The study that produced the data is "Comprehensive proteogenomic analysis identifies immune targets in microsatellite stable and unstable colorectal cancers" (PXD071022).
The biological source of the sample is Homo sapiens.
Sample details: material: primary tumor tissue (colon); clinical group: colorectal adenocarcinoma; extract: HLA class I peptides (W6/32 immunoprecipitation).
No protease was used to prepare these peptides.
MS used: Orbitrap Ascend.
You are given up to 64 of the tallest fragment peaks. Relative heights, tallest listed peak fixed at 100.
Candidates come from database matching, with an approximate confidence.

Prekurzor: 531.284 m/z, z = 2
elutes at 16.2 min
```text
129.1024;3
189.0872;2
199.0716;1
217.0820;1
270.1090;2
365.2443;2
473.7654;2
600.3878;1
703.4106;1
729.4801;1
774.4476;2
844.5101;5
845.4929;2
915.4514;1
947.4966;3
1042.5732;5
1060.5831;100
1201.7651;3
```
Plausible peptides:
- DTAAVDRSVK (prob. 90%)
Monoisotopic mass: 1060.5513 Da
Matched intensity: 12%
Cleavages seen: 5 of 9
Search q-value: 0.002
Protein match: Protein zwilch homolog (ZWILCH, Q9H900)
Taxon: Homo sapiens
Measured neutral mass: 1060.553 Da
Explained peaks: 703.4106 [y6]; 774.4476 [y7]; 845.4929 [y8]; 473.7654 [y9++]; 217.0820 [b2]; 915.4514 [b9]; 129.1024 [y1-H2O]; 199.0716 [b2-H2O]; 270.1090 [b3-H2O]; 189.0872 [a2]